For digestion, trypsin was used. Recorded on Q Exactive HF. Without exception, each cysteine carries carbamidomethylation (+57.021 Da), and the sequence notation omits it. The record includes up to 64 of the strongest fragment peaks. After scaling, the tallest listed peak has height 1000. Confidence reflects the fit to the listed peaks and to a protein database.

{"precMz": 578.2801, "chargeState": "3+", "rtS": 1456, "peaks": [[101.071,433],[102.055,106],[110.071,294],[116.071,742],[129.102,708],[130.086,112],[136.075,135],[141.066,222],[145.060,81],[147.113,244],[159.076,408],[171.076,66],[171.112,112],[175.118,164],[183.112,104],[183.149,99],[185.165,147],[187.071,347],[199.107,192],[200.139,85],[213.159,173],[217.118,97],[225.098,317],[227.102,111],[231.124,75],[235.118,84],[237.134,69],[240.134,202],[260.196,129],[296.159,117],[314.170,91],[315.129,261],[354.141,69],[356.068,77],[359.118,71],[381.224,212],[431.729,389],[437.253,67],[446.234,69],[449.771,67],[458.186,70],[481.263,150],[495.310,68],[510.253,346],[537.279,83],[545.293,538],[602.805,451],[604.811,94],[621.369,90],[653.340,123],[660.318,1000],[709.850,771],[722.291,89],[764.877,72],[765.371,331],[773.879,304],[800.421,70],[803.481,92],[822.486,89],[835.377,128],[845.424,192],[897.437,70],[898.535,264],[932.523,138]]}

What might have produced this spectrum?
1) GEQVDDQVPYRPSSR, 0.99

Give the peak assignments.
y11++ = 660.32 | y12++ = 709.85 | y9++ = 545.29 | y10++ = 602.81 | imm(Q) = 101.07 | a2 = 159.08 | y7++ = 431.73 | b2 = 187.07 | y13-NH3++ = 765.37 | y13++ = 773.88 | b3 = 315.13 | y7-NH3 = 845.42 | y1 = 175.12 | y8++ = 481.26 | imm(Y) = 136.08 | imm(E) = 102.06 | y13-H2O++ = 764.88 | int. DDQ = 359.12 | int. QVDD = 458.19 | y4 = 446.23

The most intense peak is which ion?
mz=660.318; ion=y11++; description=the last 11 residues (DDQVPYRPSSR), charge 2+

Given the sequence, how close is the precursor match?
Taking 578.2798 as the calculated m/z, the error equals +0.5 ppm.

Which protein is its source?
dihydropyrimidinase (LOC116307765, A0A6P8JAU8, Actinia tenebrosa), residues 540 to 554.

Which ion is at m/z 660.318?
m/z 660.318 represents y11++, namely the last 11 residues (DDQVPYRPSSR), charge 2+.